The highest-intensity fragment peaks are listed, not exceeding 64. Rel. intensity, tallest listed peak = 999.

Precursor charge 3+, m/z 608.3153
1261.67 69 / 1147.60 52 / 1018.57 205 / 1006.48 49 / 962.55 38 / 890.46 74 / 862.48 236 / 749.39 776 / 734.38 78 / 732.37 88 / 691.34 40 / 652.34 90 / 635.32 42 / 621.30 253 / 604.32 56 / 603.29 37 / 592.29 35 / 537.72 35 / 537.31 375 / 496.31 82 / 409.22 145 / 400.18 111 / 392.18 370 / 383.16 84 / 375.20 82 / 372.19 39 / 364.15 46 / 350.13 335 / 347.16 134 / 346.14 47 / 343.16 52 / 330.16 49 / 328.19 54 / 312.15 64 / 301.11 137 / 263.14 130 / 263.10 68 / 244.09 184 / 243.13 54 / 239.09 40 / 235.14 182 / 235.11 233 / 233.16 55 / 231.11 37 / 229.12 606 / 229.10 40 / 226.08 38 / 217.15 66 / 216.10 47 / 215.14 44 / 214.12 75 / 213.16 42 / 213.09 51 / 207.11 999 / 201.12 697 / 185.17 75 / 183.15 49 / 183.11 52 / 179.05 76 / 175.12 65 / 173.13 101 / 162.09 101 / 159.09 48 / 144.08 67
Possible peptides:
1. SFDIVNEGVIPDSFRK [99%]
Modifications: none | Molecular formula: C82H127N21O26 | Mass error: -1.1 ppm | Intensity explained: 67% | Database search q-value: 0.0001 | From protein: Phosphomethylethanolamine N-methyltransferase (MMYC01_201107, A0A175WGP6) | Location: 253-268 | Protein's organism: Madurella mycetomatis | Observed mass: 1821.924 Da | Order not fixed by the main ion series: S1-F2, I4-V5, G8-V9, S13-K16
Fragment matches: internal-IV-CO 185.17 | internal-DI-CO 201.12 | a2 207.11 | internal-PD 213.09 | internal-IV 213.16 | internal-VN 214.12 | internal-NE-CO 216.10 | internal-NE-H2O 226.08 | internal-DI 229.12 | b2 235.11 | internal-NE 244.09 | internal-FD 263.10 | internal-NEG 301.11 | internal-DIV 328.19 | internal-VNE 343.16 | b3 350.13 | y6^2 375.20 | internal-VNEG 400.18 | y4 537.31 | internal-PDSFR 603.29 | y5-NH3 635.32 | y5 652.34 | y6-NH3 732.37 | y6 749.39 | y7 862.48 | y9 1018.57 | y10 1147.60 | y11 1261.67

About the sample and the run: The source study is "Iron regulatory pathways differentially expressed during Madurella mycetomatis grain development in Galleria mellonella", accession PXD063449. This sample is of Madurella mycetomatis origin. The sample: strain: MM55; material: mycelia; treatment: iron limitation; time: 7 days; medium: iron-deplete yeast nitrogen base with glucose and glutamine, pH 6.5; extract: SDS lysate, FASP tryptic digest. Cleaved with trypsin. Spectra were acquired by HCD fragmentation; the instrument was Q Exactive.